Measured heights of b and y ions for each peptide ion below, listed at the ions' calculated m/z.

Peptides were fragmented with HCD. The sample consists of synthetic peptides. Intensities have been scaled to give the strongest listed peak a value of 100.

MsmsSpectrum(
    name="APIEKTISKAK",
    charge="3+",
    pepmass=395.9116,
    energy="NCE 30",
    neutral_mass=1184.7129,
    ms2=[(147.113, 20, "y1"), (169.097, 44, "b2"), (218.150, 27, "y2"), (346.245, 15, "y3"), (388.255, 66, "y7 2+"), (433.277, 90, "y4"), (452.777, 37, "y8 2+"), (484.792, 20, "b9 2+"), (509.319, 100, "y9 2+"), (520.311, 39, "b10 2+"), (546.361, 34, "y5"), (557.845, 66, "y10 2+"), (647.409, 66, "y6"), (753.451, 12, "b7"), (775.504, 29, "y7"), (904.546, 37, "y8")]
)

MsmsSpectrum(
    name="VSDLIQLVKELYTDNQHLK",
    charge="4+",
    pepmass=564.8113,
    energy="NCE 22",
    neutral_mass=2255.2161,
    ms2=[(187.108, 5, "b2"), (302.135, 3, "b3"), (415.219, 12, "b4"), (496.600, 9, "y12 3+"), (528.303, 13, "b5"), (534.295, 3, "y13 3+"), (576.981, 3, "y14 3+"), (614.676, 2, "y15 3+"), (656.361, 27, "b6"), (690.713, 3, "y17 3+"), (694.862, 100, "y11 2+"), (719.723, 3, "y18 3+"), (744.396, 48, "y12 2+"), (769.445, 27, "b7"), (800.938, 29, "y13 2+"), (864.968, 13, "y14 2+"), (866.462, 2, "b15 2+"), (868.514, 3, "b8"), (921.510, 3, "y15 2+")]
)

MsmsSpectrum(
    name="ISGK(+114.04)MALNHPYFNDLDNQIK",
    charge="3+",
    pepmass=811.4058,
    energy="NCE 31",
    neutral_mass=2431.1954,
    ms2=[(147.113, 14, "y1"), (201.123, 20, "b2"), (260.197, 13, "y2"), (388.255, 7, "y3"), (465.247, 5, "b8 2+"), (500.283, 14, "b4"), (502.298, 24, "y4"), (533.777, 5, "b9 2+"), (617.325, 10, "y5"), (631.323, 11, "b5"), (663.835, 4, "b11 2+"), (683.836, 45, "y11 2+"), (702.360, 11, "b6"), (730.409, 16, "y6"), (737.369, 5, "b12 2+"), (752.365, 17, "y12 2+"), (794.390, 8, "b13 2+"), (809.386, 17, "y13 2+"), (815.444, 9, "b7"), (845.436, 11, "y7"), (851.904, 7, "b14 2+"), (865.928, 23, "y14 2+"), (901.447, 60, "y15 2+"), (908.446, 5, "b15 2+"), (929.487, 6, "b8"), (959.479, 18, "y8"), (965.959, 8, "b16 2+"), (966.967, 100, "y16 2+"), (1066.546, 13, "b9"), (1088.036, 16, "y17 2+"), (1106.548, 26, "y9"), (1116.547, 42, "y18 2+"), (1160.063, 45, "y19 2+"), (1269.611, 6, "y10"), (1366.664, 49, "y11"), (1617.766, 6, "y13")]
)

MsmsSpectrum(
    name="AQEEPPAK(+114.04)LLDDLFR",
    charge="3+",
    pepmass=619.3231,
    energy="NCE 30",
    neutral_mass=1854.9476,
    ms2=[(200.103, 20, "b2"), (322.187, 2, "y2"), (329.146, 7, "b3"), (435.271, 4, "y3"), (458.188, 4, "b4"), (550.298, 5, "y4"), (567.319, 2, "y8 2+"), (602.838, 1, "y9 2+"), (651.364, 8, "y10 2+"), (665.325, 16, "y5"), (699.891, 100, "y11 2+"), (723.331, 2, "b7"), (778.409, 14, "y6"), (828.933, 2, "y13 2+"), (891.493, 11, "y7"), (965.469, 1, "b8"), (1133.631, 2, "y8"), (1301.721, 3, "y10")]
)

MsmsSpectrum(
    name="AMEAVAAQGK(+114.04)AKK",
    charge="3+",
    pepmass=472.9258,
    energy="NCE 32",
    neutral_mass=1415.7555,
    ms2=[(147.113, 13, "y1"), (203.085, 36, "b2"), (275.208, 7, "y2"), (323.206, 1, "y5 2+"), (332.127, 21, "b3"), (346.245, 10, "y3"), (387.235, 6, "y6 2+"), (403.165, 4, "b4"), (422.754, 27, "y7 2+"), (458.272, 66, "y8 2+"), (502.233, 2, "b5"), (507.806, 49, "y9 2+"), (543.325, 65, "y10 2+"), (573.270, 2, "b6"), (588.383, 6, "y4"), (607.846, 100, "y11 2+"), (645.404, 51, "y5"), (673.366, 15, "y12 2+"), (773.463, 33, "y6"), (844.500, 60, "y7"), (915.537, 75, "y8"), (1014.605, 11, "y9"), (1085.643, 3, "y10")]
)

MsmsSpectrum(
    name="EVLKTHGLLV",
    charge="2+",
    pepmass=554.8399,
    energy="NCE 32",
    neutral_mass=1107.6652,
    ms2=[(118.086, 17, "y1"), (229.118, 84, "b2"), (231.170, 100, "y2"), (342.202, 7, "b3"), (383.216, 44, "b7 2+"), (384.242, 3, "y7 2+"), (439.758, 44, "b8 2+"), (440.784, 25, "y8 2+"), (470.297, 4, "b4"), (490.319, 8, "y9 2+"), (496.300, 27, "b9 2+"), (538.335, 29, "y5"), (571.345, 6, "b5"), (639.382, 23, "y6"), (708.404, 13, "b6"), (765.425, 44, "b7"), (767.477, 47, "y7"), (878.509, 70, "b8"), (880.561, 82, "y8"), (979.630, 3, "y9"), (991.594, 9, "b9")]
)

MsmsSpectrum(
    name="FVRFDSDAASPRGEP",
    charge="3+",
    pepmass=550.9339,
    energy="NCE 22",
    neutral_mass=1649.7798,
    ms2=[(116.071, 43, "y1"), (247.144, 4, "b2"), (278.148, 14, "y5 2+"), (321.664, 23, "y6 2+"), (333.174, 2, "b5 2+"), (357.182, 18, "y7 2+"), (376.690, 3, "b6 2+"), (392.701, 8, "y8 2+"), (403.245, 2, "b3"), (434.203, 35, "b7 2+"), (450.215, 1, "y9 2+"), (458.236, 2, "y4"), (469.722, 68, "b8 2+"), (505.241, 43, "b9 2+"), (548.757, 30, "b10 2+"), (550.314, 17, "b4"), (555.289, 100, "y5"), (642.321, 93, "y6"), (665.341, 5, "b5"), (702.829, 7, "y13 2+"), (703.844, 2, "b13 2+"), (713.358, 49, "y7"), (752.373, 6, "b6"), (768.365, 78, "b14 2+"), (784.395, 8, "y8"), (867.400, 28, "b7"), (899.422, 1, "y9"), (938.437, 33, "b8"), (1009.474, 13, "b9"), (1096.506, 3, "b10")]
)